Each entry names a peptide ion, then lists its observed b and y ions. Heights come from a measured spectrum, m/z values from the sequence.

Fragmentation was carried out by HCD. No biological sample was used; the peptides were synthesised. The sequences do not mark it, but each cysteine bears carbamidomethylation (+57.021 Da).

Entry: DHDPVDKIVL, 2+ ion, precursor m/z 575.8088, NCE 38
132.1019 ... 4% y1 | 231.1703 ... 14% y2 | 253.0931 ... 100% b2 | 368.1201 ... 73% b3 | 404.1852 ... 1% b7++ | 460.7273 ... 6% b8++ | 465.1729 ... 7% b4 | 472.3493 ... 2% y4 | 510.2614 ... 1% b9++ | 564.2413 ... 20% b5 |
587.3763 ... 1% y5 | 679.2682 ... 26% b6 | 783.4974 ... 2% y7 | 807.3632 ... 14% b7 | 898.5244 ... 1% y8 | 920.4472 ... 3% b8 | 1019.5156 ... 1% b9

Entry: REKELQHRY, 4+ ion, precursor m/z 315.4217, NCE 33
238.1242 ... 23% y3++ | 272.1479 ... 14% b4++ | 286.1510 ... 79% b2 | 338.1823 ... 77% y2 | 358.6956 ... 16% y5++ | 414.2459 ... 29% b3 | 423.2169 ... 28% y6++ | 475.2412 ... 100% y3 | 603.2997 ... 57% y4

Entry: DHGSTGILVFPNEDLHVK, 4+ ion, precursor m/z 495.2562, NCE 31
147.1128 ... 12% y1 | 246.1812 ... 6% y2 | 248.6657 ... 2% y4++ | 253.0931 ... 10% b2 | 310.1146 ... 5% b3 | 317.8347 ... 3% y8+++ | 334.6536 ... 1% b7++ | 366.8575 ... 3% y9+++ | 383.2401 ... 5% y3 | 391.1956 ... 3% b8++ |
397.1466 ... 3% b4 | 427.7220 ... 2% y7++ | 437.5750 ... 1% y11+++ | 440.7298 ... 1% b9++ | 476.2484 ... 100% y8++ | 496.3242 ... 10% y4 | 498.1943 ... 2% b5 | 549.7825 ... 52% y9++ | 555.2158 ... 49% b6 | 599.3168 ... 2% y10++ |
611.3511 ... 5% y5 | 655.8588 ... 2% y11++ | 668.2998 ... 46% b7 | 740.3937 ... 6% y6 | 781.3839 ... 16% b8 | 854.4366 ... 15% y7 | 880.4523 ... 4% b9 | 951.4894 ... 24% y8 | 1098.5579 ... 4% y9

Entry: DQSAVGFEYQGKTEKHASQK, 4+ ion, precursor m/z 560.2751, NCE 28
147.1128 ... 6% y1 | 244.0928 ... 56% b2 | 285.6534 ... 7% y5++ | 331.1248 ... 10% b3 | 349.7008 ... 4% y6++ | 362.2034 ... 5% y3 | 371.8719 ... 2% y10+++ | 402.1619 ... 4% b4 | 433.2405 ... 6% y4 | 468.9125 ... 6% y12+++ |
501.2303 ... 3% b5 | 511.9267 ... 4% y13+++ | 557.3042 ... 15% y10++ | 560.9495 ... 19% y14+++ | 570.2994 ... 8% y5 | 579.9567 ... 85% y15+++ | 612.9795 ... 75% y16+++ | 621.3335 ... 9% y11++ | 636.6585 ... 22% y17+++ | 665.6692 ... 46% y18+++ |
698.3944 ... 3% y6 | 702.8651 ... 30% y12++ | 767.3864 ... 32% y13++ | 840.9207 ... 21% y14++ | 869.4314 ... 100% y15++ | 918.9656 ... 26% y16++ | 928.4847 ... 3% y8 | 1113.6011 ... 2% y10

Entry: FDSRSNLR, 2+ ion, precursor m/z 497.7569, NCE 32
175.1190 ... 9% y1 | 263.1026 ... 2% b2 | 366.7092 ... 100% y6++ | 424.2227 ... 1% y7++ | 489.2780 ... 7% y4 | 506.2358 ... 1% b4 | 707.3107 ... 2% b6 | 820.3948 ... 2% b7